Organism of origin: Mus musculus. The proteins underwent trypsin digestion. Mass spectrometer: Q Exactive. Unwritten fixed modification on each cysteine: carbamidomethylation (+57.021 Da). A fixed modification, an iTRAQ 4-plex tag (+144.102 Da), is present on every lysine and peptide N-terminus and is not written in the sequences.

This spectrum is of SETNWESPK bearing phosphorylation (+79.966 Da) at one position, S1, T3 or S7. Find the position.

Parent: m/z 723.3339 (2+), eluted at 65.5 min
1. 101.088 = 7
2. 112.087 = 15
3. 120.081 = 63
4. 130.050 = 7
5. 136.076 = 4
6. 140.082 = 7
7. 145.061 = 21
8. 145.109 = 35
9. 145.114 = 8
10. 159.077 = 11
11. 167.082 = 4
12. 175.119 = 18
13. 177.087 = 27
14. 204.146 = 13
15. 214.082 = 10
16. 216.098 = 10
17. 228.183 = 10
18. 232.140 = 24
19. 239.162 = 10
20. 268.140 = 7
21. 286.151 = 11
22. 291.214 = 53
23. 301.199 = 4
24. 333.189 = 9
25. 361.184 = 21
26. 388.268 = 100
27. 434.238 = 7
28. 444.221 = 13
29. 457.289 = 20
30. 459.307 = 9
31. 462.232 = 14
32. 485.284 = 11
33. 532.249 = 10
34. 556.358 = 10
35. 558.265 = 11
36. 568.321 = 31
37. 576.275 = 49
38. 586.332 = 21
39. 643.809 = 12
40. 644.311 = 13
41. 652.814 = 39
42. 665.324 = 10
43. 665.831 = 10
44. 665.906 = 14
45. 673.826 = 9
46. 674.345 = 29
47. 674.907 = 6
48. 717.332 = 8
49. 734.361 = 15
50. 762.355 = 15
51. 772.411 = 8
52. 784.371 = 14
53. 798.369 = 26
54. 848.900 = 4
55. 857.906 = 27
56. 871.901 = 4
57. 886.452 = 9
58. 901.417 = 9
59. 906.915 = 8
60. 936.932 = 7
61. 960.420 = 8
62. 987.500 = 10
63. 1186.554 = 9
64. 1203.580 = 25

S7 fits b3 at 462.232, b4 at 576.275 and b5 at 762.355; the alternative, T3, fails to. ion(s): b1 at 232.140, b2 at 361.184 and b4 at 576.275 | fits: S7 | does not fit: S1. Localized to S7: SETNWES[Phospho]PK.

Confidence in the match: near certain
Peak assignments: tag ion 145.109, a1 204.146, internal-TN 216.098, b1 232.140, y1 291.214, a2 333.189, b2 361.184, y2 388.268, a3 434.238, b3-H2O 444.221, y3-H3PO4 457.289, b3 462.232, b4-H2O 558.265, b4 576.275, y4-H3PO4 586.332, precursor-H3PO4++ 674.345, a5 734.361, b5 762.355, y5-H3PO4 772.411, y6-H3PO4 886.452, b7-H3PO4 960.420, y7-H3PO4 987.500